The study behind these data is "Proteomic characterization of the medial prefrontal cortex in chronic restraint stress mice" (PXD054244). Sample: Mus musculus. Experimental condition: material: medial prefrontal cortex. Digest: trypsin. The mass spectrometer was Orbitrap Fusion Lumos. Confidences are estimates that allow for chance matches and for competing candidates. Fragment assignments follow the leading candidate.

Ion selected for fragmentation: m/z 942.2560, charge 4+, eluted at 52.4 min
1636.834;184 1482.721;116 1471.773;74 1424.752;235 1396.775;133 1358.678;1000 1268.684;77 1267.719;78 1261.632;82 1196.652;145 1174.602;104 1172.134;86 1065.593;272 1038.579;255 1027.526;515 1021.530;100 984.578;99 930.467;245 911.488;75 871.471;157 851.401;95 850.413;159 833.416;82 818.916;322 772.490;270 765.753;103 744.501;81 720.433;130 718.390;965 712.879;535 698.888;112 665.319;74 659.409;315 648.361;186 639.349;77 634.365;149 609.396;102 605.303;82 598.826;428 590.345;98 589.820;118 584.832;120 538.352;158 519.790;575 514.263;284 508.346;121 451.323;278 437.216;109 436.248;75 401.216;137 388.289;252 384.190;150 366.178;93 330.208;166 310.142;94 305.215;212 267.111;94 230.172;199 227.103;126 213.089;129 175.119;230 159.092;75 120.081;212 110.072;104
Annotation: {"175.119": "y1", "401.216": "y3", "605.303": "y5", "718.390": "y6", "833.416": "y7", "930.467": "y8", "1027.526": "y9", "514.263": "y9++", "1174.602": "y10", "1261.632": "y11", "1358.678": "y12", "1471.773": "y13", "1065.593": "y16++", "1038.579": "b5", "519.790": "b5++", "1196.652": "b7", "598.826": "b7++", "648.361": "b8++", "1424.752": "b9", "712.879": "b9++", "1636.834": "b11", "818.916": "b11++", "765.753": "b14+++", "384.190": "y3-NH3", "720.433": "b3-NH3", "1021.530": "b5-NH3", "589.820": "b7-H2O++", "639.349": "b8-H2O++", "213.089": "internal-PD", "227.103": "internal-EP", "310.142": "internal-PDP", "659.409": "internal-PEK[TMTpro]", "772.490": "internal-PEK[TMTpro]I", "984.578": "internal-PDPEK[TMTpro]I", "120.081": "F immonium", "159.092": "W immonium", "305.215": "intact tag"}
Leading candidate: [TMTpro]-RYLWDASVEPDPEK[TMTpro]IPSFPPDLGFPER, 99%
Mods: a TMTpro tag on the N-terminus and a TMTpro tag on K14; Calculated monoisotopic mass: 3764.9699 Da; Precursor mass error: +6.6 ppm; Bonds covered: 16 of 26; Source protein: NADH dehydrogenase [ubiquinone] 1 beta subcomplex subunit 7 (Ndufb7, Q9CR61); Location: 8-34; Stretches of unproven order: R1-D5, A6-S7, P10-D11, P12-K14, G23-F24, P25-E26